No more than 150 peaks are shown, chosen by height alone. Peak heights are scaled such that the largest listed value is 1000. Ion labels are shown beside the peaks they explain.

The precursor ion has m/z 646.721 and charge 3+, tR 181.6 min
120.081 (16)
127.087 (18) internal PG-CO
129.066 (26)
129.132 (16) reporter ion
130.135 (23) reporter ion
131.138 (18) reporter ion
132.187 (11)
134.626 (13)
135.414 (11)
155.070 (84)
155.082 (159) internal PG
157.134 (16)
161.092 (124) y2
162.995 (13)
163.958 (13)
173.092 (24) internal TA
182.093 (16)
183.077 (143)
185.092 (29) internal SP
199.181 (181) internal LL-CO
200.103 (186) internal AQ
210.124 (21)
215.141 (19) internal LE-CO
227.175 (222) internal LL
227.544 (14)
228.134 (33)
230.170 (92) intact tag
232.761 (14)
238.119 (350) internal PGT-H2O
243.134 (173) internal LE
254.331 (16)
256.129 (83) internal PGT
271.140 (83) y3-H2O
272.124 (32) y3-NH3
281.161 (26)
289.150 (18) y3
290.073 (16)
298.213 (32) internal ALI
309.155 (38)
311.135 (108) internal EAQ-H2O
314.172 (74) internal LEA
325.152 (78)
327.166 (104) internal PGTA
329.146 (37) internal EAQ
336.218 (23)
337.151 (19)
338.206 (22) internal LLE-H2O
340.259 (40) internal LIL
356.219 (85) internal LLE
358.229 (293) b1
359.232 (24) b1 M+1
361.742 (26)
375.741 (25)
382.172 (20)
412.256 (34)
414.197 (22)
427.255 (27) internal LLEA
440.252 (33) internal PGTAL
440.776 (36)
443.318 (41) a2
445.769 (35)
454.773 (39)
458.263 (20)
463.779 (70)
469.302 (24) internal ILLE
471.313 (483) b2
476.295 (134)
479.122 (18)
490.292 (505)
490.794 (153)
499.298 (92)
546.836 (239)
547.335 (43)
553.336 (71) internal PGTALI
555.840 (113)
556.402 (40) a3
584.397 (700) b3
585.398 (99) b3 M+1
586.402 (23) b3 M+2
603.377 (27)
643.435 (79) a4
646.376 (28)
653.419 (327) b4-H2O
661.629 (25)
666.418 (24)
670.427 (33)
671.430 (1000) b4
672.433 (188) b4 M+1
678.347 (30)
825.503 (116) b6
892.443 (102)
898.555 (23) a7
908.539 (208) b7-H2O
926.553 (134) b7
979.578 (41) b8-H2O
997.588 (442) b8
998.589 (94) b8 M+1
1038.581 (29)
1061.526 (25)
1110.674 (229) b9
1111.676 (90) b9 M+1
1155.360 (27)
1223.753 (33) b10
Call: (+229.16)-QLLSPGTALILLEAQAA (confidence 0.99)
Modified residues: a TMT 6/10/11-plex tag on the N-terminus
Formula: C85[13C]4H153N20[15N]O26
Source protein: Plectin (PLEC, Q15149)
Organism: Homo sapiens
Precursor neutral mass: 1937.141 Da
Stretches of unproven order: P5-G6, L11-A14

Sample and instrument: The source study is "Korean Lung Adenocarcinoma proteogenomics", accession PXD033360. Sample species: Homo sapiens. Proteolysis: trypsin. Spectra from Q Exactive, fragmentation method HCD.